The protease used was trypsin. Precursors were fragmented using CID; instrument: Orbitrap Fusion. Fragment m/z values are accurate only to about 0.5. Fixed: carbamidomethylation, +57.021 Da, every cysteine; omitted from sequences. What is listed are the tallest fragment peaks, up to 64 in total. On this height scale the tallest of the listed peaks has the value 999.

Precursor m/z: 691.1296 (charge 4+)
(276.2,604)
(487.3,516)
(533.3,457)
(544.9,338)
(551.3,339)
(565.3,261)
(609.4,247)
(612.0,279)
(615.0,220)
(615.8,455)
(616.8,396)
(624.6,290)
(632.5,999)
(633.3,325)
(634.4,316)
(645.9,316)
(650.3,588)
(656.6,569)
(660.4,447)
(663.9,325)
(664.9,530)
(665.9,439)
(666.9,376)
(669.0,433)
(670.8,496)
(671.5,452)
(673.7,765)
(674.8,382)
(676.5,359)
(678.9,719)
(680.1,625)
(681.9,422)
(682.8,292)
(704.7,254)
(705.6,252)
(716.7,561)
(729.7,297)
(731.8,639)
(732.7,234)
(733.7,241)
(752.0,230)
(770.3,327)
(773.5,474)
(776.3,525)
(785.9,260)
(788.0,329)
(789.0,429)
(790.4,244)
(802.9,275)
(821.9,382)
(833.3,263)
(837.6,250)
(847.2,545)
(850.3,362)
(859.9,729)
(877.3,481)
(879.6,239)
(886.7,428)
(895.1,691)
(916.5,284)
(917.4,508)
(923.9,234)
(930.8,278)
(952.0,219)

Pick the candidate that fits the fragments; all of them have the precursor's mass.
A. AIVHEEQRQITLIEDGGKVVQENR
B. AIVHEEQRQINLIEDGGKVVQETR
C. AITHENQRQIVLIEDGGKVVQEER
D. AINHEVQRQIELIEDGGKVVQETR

Answer: D

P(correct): 99%
Peak annotations: 276.2 y2 +TR, 533.3 y4 +QE, 632.5 y5 +V, 731.8 y6 +V, 916.5 y8 +GK, 609.4 y11 2+ +EDG, 565.3 b5, 716.7 b12 2+, 837.6 b14 2+ +IE, 895.1 b15 2+ +D, 923.9 b16 2+ +G, 952.0 b17 2+ +G, 633.3 y5 isotope, 732.7 y6 isotope